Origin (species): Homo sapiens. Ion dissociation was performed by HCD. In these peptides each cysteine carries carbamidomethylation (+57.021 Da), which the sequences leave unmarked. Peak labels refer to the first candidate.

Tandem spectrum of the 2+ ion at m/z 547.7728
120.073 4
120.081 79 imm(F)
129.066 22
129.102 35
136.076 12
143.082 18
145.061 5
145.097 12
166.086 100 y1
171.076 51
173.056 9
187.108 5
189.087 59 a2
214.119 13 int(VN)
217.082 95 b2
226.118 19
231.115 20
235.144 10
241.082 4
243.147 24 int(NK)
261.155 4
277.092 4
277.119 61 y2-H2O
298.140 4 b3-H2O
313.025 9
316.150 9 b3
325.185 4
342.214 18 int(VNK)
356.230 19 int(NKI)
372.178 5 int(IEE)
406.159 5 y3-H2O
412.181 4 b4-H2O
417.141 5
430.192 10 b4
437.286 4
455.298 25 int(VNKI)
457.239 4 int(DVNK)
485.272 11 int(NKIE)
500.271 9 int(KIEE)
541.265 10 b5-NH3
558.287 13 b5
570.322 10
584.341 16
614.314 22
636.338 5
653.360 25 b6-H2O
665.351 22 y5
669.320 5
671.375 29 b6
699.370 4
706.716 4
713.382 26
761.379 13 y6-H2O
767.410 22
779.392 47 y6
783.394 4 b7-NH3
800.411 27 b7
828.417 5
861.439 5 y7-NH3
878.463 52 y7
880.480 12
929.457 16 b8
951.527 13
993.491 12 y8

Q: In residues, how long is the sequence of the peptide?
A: Length: 9 residues.

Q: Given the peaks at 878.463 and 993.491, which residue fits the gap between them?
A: Delta = 115.028; match: aspartate (D) (residue mass 115.027).

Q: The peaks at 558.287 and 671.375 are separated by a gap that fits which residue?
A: The observed gap, 113.088, agrees with the residue mass of leucine or isoleucine (L/I), 113.084.

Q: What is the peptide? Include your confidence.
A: TDVNKIEEF [almost certain]